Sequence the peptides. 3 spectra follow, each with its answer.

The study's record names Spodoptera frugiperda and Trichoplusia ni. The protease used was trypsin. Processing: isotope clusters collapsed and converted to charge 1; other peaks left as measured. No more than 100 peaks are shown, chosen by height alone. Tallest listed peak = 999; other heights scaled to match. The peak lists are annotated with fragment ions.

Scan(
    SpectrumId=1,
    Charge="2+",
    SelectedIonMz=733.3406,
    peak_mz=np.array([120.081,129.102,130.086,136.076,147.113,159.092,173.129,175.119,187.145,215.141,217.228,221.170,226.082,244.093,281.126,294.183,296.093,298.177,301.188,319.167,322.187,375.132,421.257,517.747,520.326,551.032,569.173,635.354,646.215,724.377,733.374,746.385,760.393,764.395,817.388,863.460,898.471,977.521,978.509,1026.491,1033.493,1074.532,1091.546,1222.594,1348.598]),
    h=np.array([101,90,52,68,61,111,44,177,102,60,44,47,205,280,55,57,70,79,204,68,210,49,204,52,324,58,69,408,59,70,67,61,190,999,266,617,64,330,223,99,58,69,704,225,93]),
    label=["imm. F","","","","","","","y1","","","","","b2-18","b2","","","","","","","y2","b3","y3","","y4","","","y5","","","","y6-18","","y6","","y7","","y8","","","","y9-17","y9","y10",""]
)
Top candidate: ENMNNVEDVVFR (prob. 99%)
Chemical formula: C61H96N18O22S | Precursor mass error: -0.1 ppm | Matched intensity: 66% | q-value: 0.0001 | Order taken from the database: E1-N2

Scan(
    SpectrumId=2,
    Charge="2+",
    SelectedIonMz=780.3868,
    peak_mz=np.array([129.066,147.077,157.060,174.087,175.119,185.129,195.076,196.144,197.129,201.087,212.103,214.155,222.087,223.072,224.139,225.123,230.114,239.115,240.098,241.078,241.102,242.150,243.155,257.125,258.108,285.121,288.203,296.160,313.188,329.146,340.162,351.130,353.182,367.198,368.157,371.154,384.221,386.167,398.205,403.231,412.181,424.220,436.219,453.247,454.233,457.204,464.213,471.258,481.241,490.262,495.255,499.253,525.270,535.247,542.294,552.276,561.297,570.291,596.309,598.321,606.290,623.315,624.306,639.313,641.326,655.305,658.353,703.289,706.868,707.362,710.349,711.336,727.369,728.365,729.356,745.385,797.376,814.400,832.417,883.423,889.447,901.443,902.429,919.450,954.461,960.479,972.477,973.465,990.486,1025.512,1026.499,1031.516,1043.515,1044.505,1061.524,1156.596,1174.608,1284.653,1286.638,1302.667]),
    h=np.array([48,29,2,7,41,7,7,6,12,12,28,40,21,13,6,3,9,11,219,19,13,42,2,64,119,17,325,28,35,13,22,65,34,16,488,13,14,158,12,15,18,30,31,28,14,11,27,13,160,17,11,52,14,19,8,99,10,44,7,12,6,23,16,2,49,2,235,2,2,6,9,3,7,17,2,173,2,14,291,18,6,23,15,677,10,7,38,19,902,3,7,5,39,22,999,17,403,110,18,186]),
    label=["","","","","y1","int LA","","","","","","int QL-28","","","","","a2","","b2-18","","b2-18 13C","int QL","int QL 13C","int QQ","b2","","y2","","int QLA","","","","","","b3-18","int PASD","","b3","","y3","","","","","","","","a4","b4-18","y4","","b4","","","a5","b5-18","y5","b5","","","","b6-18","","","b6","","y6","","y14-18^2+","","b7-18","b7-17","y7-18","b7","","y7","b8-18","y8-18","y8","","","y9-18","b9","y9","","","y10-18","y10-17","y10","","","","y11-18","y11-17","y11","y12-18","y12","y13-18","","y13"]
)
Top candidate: EQQLAASSSPASDLR (prob. 99%)
Chemical formula: C63H106N20O26 | Precursor mass error: +0.2 ppm | Matched intensity: 89% | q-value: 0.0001 | Protein's organism: Trichoplusia ni | Order taken from the database: E1-Q2

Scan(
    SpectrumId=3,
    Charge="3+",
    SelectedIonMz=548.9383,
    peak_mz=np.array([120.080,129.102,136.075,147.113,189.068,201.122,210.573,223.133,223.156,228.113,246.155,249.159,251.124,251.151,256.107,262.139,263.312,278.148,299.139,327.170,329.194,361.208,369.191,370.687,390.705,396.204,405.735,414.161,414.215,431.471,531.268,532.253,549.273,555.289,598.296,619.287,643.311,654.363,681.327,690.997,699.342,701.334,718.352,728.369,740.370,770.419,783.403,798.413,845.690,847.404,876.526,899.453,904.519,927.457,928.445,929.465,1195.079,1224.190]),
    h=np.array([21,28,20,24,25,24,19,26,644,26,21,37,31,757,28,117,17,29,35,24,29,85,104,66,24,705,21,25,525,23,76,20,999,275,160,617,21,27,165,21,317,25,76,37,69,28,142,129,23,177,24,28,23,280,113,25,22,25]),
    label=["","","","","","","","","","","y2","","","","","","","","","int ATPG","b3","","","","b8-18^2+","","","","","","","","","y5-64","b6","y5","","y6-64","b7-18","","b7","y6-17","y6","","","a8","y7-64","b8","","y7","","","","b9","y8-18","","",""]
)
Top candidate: RATPGDTVEVPM(+15.99)EAR (prob. 99%)
Chemical formula: C67H113N21O25S | Precursor mass error: -0.4 ppm | Matched intensity: 35% | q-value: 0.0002 | Protein's organism: Trichoplusia ni | Order taken from the database: R1-T3, P4-D6, P11-E13, A14-R15